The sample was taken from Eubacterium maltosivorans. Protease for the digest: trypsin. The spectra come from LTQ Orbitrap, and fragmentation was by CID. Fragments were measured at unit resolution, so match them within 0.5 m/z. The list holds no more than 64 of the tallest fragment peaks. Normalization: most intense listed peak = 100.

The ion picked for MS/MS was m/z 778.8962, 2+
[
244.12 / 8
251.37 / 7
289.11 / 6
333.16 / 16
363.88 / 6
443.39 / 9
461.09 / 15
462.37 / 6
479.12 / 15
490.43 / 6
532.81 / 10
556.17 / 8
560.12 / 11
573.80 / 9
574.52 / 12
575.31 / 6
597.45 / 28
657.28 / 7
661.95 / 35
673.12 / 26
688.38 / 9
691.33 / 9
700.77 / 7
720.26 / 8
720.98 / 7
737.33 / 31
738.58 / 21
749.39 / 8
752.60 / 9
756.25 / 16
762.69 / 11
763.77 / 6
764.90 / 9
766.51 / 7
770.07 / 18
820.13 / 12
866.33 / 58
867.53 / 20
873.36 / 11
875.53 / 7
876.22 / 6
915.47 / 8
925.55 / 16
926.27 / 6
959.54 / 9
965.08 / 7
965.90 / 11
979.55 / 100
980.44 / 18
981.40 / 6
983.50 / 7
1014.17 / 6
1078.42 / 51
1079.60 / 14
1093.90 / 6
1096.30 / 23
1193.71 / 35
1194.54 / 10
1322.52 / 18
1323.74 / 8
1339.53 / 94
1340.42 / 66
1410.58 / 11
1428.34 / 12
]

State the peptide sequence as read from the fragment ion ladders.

The precursor at m/z 778.8962 with charge 2+ has a neutral mass of 1555.778 Da.

y ions read from the C-terminal end; the starting point is water plus a proton (19.018):
y? 333.16: +314.14 = a mass that would fit K/Q + W
y? 737.33: +404.17 = a gap, not read here
y? 866.33: +129.00 = E
y? 979.55: +113.22 = L/I
y? 1078.42: +98.87 = V
y? 1193.71: +115.29 = D
The last y ion falls 363.08 short of MH+, which corresponds to a gap, not read here

The b ions, taken from the N-terminus, build up from a proton (1.007):
b? 363.88: +362.87 = a gap, not read here
b? 479.12: +115.24 = D
b? 691.33: +212.21 = a mass that would fit D + P, or L/I + V
b? 820.13: +128.80 = E
b? 983.50: +163.37 = Y
b? 1096.30: +112.80 = L/I
b? 1339.53: +243.23 = a mass that would fit D + K/Q, or E + N, or G + W, or R + S
b? 1410.58: +71.05 = A
The gap from the last b ion to the whole peptide (MH+, less water) is 128.19, which corresponds to K/Q

b 1096.30 plus y 333.16 differs from the neutral mass plus two protons by 128.33 = K/Q
b 1339.53 plus y 333.16 differs from the neutral mass plus two protons by 114.90 = D

Sequence with mass gaps: {362.87}DVLEYL(K/Q)DA(K/Q). Leu and Ile weigh the same, so both are written L.

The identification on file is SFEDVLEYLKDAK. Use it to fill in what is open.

362.87 Da is SFE, whose residues add up to 363.143.
Its calculated mass is 1555.777 Da, and the precursor gives 1555.778.

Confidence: 0.99
Peak annotations: y3 333.16, y6 737.33, y7 866.33, y8 979.55, y8 2+ 490.43, y9 1078.42, y10 1193.71, y10 2+ 597.45, y11 2+ 661.95, b3 363.88, b4 479.12, b6 691.33, b7 820.13, b8 983.50, b9 1096.30, b11 1339.53, b12 1410.58, y5-H2O 556.17, y6-NH3 720.26, b5-H2O 560.12, b6-H2O 673.12, y4 or b4-H2O 461.09, y11 or b11-NH3 1322.52, precursor-H2O 2+ 770.07, y7 iso1 867.53, y8 iso1 980.44, y9 iso1 1079.60, y10 iso1 1194.54, b11 iso1 1340.42